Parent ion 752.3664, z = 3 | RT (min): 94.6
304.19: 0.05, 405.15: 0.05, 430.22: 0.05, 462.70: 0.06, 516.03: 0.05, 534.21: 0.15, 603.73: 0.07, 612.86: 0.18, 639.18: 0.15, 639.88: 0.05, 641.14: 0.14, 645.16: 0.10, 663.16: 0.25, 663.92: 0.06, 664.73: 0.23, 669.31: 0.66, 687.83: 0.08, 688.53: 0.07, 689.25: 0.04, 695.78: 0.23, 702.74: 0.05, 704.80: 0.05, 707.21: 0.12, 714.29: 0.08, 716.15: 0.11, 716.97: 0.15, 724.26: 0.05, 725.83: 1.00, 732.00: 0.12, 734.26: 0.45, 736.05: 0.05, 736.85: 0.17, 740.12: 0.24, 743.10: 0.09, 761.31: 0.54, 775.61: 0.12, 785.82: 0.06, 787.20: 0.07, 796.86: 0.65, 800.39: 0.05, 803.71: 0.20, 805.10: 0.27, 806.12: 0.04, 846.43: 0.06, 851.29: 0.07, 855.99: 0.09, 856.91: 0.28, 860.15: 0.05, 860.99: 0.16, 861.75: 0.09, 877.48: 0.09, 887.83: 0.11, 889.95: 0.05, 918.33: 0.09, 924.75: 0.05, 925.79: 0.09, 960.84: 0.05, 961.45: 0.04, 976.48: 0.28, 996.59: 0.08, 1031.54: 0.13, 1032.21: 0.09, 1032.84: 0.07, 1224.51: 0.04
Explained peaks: 304.19 is y2 +ER; 405.15 is y3 +T; 534.21 is y4 +E; 734.26 is y6 +AE; 805.10 is y7 +A; 918.33 is y8 +I; 1031.54 is y9 +L; 702.74 is y12++ +PFE; 851.29 is b5; 1224.51 is b8 +PFE; 612.86 is b8++; 669.31 is b9++ +L; 725.83 is b10++ +I; 761.31 is b11++ +A; 925.79 is b14++ +AEE; 976.48 is b15++ +T; 716.15 is y6-H2O; 787.20 is y7-H2O; 603.73 is b8-H2O++; 716.97 is b10-H2O++; 663.16 is y5 or b3; 796.86 is y14++ or b12++; 806.12 is y7 isotope
Interpretation: (tmt)-WC(cam)SSTPFELIAAEETER
Posterior probability: 99%
Modifications: a TMT 6/10/11-plex tag on the N-terminus and carbamidomethylation on C2
Elemental formula: C96[13C]4H152N23[15N]O33S
From protein: Maturin (Mturn, Q8CGA4)
Protein's organism: Mus musculus
Neutral mass: 2254.077 Da

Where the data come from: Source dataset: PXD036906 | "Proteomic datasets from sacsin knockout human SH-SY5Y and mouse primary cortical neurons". The sample material stems from Mus musculus. Cleavage enzyme: trypsin. MS/MS fragmentation: CID. Fragment masses are of low resolution, good to about 0.5 m/z.